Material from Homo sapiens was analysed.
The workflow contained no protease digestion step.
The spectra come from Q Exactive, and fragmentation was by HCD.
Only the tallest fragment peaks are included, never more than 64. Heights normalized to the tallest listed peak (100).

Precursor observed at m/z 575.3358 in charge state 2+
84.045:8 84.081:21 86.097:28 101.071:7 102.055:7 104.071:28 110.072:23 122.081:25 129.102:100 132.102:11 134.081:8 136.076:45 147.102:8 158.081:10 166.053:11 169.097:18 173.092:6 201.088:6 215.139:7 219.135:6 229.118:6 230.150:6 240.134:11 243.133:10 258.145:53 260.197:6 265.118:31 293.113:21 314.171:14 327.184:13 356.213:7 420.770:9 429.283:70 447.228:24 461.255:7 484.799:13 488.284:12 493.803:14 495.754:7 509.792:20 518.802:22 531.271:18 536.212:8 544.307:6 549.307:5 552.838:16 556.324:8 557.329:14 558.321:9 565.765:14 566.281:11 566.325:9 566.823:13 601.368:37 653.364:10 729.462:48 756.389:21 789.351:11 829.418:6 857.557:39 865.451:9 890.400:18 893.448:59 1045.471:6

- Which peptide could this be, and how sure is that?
  YEKKLRAEL (99%)

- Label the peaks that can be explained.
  [(84.045, "Imm-E-H2O"), (84.081, "Imm-K-NH3"), (86.097, "Imm-L/I"), (102.055, "Imm-E"), (132.102, "y1"), (136.076, "Imm-Y"), (243.133, "y2-H2O"), (265.118, "a2"), (293.113, "b2"), (314.171, "y3-H2O"), (420.770, "y7-NH3++"), (429.283, "y7++"), (484.799, "y8-H2O++"), (488.284, "y4"), (493.803, "y8++"), (509.792, "b8++"), (549.307, "b4"), (566.325, "p-H2O++"), (566.823, "p-NH3++"), (601.368, "y5"), (729.462, "y6"), (857.557, "y7")]

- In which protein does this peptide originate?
  Pre-mRNA-splicing factor ISY1 homolog (ISY1, Q9ULR0), residues 177 to 185.

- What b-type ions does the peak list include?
  b2, b4 and b8.

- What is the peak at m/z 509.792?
  m/z 509.792 is due to b8++, that is, the first 8 residues (YEKKLRAE), charge 2+.